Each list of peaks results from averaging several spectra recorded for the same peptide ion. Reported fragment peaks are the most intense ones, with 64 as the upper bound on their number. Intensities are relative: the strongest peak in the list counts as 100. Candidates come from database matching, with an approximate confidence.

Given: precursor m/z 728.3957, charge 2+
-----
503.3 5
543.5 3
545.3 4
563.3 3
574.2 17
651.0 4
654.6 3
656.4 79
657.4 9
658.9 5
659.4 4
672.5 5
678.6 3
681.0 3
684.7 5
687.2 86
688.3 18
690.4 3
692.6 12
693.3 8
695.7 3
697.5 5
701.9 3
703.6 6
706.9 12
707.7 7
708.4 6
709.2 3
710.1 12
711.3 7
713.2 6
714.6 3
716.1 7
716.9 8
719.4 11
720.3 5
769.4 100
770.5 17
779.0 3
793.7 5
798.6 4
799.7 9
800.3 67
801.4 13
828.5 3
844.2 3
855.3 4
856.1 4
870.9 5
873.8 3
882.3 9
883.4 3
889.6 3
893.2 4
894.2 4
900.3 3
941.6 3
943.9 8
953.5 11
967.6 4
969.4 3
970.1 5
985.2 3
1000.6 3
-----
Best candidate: Q[Gln->pyro-Glu]YDIAIIPGGGLGAK (probable, 85%); or other (unlikely, 15%)
PTMs: cyclisation to pyroglutamate on Q1; Elemental formula: C67H106N16O20; Theoretical neutral mass: 1454.7769 Da; Share of listed intensity explained: 64%; Bond coverage: 4 of 14; Protein match: Glutathione-independent glyoxalase DJ-1 (hsp3106, Q10356); Position in protein: 70-84; Protein's organism: Schizosaccharomyces pombe
Fragment ions:
m/z 656.4: y8
m/z 769.4: y9
m/z 882.3: y10
m/z 953.5: y11
m/z 574.2: b5
m/z 687.2: b6
m/z 800.3: b7
m/z 719.4: precursor-H2O²⁺
m/z 657.4: y8 isotope
m/z 688.3: b6 isotope
m/z 770.5: y9 isotope
m/z 801.4: b7 isotope
m/z 883.4: y10 isotope

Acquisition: Species: Schizosaccharomyces pombe. Fragmentation = CID. Fragment m/z values are accurate only to about 0.5.